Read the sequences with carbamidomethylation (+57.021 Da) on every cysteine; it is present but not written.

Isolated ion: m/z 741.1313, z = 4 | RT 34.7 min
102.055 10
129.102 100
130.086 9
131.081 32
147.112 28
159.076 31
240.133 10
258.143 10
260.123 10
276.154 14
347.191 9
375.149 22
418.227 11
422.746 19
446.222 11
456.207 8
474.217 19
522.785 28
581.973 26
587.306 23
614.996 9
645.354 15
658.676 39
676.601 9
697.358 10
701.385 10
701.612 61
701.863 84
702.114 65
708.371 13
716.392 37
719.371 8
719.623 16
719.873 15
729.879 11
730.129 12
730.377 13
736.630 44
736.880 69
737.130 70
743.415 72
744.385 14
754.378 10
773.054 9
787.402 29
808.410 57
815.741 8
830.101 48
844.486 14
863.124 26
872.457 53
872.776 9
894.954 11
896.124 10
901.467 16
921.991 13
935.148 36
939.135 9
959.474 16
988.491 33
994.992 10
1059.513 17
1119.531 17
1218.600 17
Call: SATDVKVTADMVKEALEEAEKAQVAAEK
Confidence: 99%
Other contenders: none close
Formula: C125H213N33O47S
Mass error: -1.7 ppm
Intensity explained: 90%
Protein: Laminin subunit beta-1 (LAMB1, P07942)
Observed mass: 2960.496 Da
Residues the ladder does not order: T8-D10, E14-A15, L16-E17
Identified fragments: 147.112 (y1), 276.154 (y2), 347.191 (y3), 418.227 (y4), 645.354 (y6), 716.392 (y7), 844.486 (y8), 422.746 (y8^2), 522.785 (y10^2), 587.306 (y11^2), 708.371 (y13^2), 808.410 (y15^2), 872.457 (y16^2), 581.973 (y16^3), 921.991 (y17^2), 614.996 (y17^3), 658.676 (y18^3), 754.378 (y21^3), 787.402 (y22^3), 830.101 (y23^3), 863.124 (y24^3), 901.467 (y25^3), 935.148 (y26^3), 701.612 (y26^4), 719.371 (y27^4), 159.076 (b2), 260.123 (b3), 375.149 (b4), 474.217 (b5), 701.385 (b7), 988.491 (b10), 1119.531 (b11), 1218.600 (b12), 894.954 (b17^2), 959.474 (b18^2), 994.992 (b19^2), 1059.513 (b20^2), 773.054 (b22^3), 815.741 (b23^3), 896.124 (b26^3), 939.135 (b27^3), 129.102 (y1-H2O), 130.086 (y1-NH3), 258.143 (y2-H2O), 456.207 (b5-H2O), 131.081 (a2), 446.222 (a5), 736.630 (prec-H2O^4), 736.880 (prec-NH3^4), 102.055 (imm(E)), 701.863 (y26^4+i), 702.114 (y26^4+2i), 719.623 (y27^4+i), 719.873 (y27^4+2i), 737.130 (prec-NH3^4+i)

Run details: Sample species: Homo sapiens. The sample: clinical group: histologically normal; time: fetal; material: ovary; extract: basic reversed-phase peptide fractionation; method: basic reversed-phase fractionation, LTQ Orbitrap Velos; fraction: 25. Digestion protease: trypsin. Fragmentation used: HCD.